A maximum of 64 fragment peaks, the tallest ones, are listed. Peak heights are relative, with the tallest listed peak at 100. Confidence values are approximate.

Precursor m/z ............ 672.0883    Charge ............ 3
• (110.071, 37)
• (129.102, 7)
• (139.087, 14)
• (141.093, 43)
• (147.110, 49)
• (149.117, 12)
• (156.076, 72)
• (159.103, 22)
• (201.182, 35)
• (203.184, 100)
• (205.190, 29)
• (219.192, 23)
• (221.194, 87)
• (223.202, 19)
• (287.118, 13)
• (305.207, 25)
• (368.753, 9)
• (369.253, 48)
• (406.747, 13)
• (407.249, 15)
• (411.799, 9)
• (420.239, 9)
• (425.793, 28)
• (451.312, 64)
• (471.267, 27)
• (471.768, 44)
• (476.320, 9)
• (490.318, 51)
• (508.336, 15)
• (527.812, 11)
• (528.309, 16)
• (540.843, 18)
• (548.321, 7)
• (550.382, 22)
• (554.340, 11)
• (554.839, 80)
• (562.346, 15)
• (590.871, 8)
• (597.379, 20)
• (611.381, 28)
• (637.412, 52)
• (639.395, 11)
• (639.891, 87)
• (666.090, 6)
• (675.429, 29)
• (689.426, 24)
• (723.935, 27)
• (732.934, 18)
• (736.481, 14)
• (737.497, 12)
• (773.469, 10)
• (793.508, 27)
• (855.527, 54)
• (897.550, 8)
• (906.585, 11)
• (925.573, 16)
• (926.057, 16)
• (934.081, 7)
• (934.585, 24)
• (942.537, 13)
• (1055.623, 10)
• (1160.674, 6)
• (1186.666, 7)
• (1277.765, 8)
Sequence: (+304.21)-K(+304.21)LEELGVSVK(+304.21) (almost certain, 99%)
Theoretical neutral mass: 2013.2602 Da
Error: -8.5 ppm
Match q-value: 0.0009
Protein match: glutamate carboxypeptidase II (C7M84_003149, A0A423TNU3)
Residues: 197-206
Neutral mass: 2013.243 Da
Order not shown by the fragments: none
Explained peaks: b1²⁺ at 369.253 | b2²⁺ at 425.793 | y1 at 451.312 | b3²⁺ at 490.318 | y2 at 550.382 | b4²⁺ at 554.839 | b5²⁺ at 611.381 | y3 at 637.412 | b6²⁺ at 639.891 | p-H2O³⁺ at 666.090 | b7²⁺ at 689.426 | b8-H2O²⁺ at 723.935 | b8²⁺ at 732.934 | y4 at 736.481 | b1 at 737.497 | b9-H2O²⁺ at 773.469 | y5 at 793.508 | y6 at 906.585 | y9 at 1277.765

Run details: Organism of origin: Penaeus vannamei. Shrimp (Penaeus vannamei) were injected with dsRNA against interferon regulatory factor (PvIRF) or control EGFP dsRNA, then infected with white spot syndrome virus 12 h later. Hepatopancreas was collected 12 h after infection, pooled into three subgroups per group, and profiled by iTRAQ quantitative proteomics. Sample details: material: hepatopancreas; treatment: white spot syndrome virus infection; time: 12 h post infection. The proteins were cleaved with trypsin. MS/MS acquired on Q Exactive HF.